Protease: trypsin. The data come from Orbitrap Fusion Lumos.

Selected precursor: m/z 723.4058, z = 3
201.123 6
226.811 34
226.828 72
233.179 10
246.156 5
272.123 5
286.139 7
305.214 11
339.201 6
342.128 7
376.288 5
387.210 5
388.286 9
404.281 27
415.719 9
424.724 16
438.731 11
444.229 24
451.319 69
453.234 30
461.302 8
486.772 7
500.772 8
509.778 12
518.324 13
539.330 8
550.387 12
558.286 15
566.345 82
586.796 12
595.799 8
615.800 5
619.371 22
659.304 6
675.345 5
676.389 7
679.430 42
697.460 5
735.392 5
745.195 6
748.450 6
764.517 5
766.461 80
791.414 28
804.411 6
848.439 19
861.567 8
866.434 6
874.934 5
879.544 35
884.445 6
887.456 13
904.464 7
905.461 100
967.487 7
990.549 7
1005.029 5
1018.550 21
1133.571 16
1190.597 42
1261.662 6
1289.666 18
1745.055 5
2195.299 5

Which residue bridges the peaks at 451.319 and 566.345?
The gap is 115.026, which matches aspartate (D), residue mass 115.027.

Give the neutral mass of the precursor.
With 1.00728 as the proton mass, (m/z − 1.00728) × 3 = 2167.196 Da.

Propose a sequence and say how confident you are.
{"[TMTpro]-VGGTGDGGIDGVISLDK[TMTpro]": "99%"}

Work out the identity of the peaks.
* 451.319 = y1 +K[TMTpro]
* 566.345 = y2 +D
* 679.430 = y3 +L
* 766.461 = y4 +S
* 879.544 = y5 +I
* 404.281 = b1 +[TMTpro]-V
* 461.302 = b2 +G
* 518.324 = b3 +G
* 619.371 = b4 +T
* 676.389 = b5 +G
* 791.414 = b6 +D
* 848.439 = b7 +G
* 905.461 = b8 +G
* 1018.550 = b9 +I
* 1133.571 = b10 +D
* 1190.597 = b11 +G
* 1289.666 = b12 +V
* 748.450 = y4-H2O
* 887.456 = b8-H2O
* 376.288 = a1
* 990.549 = a9
* 1261.662 = a12
* 201.123 = int IS
* 272.123 = int DGV
* 286.139 = int GID
* 305.214 = tag ion
Further peaks fit a co-eluting peptide: [TMTpro]-FAPDMTPEDPTIVK[TMTpro], 3+, precursor 723.73. Ions: y2 550.387, b4 735.392, y4 764.517, y5 861.567, b5 866.434, b6 967.487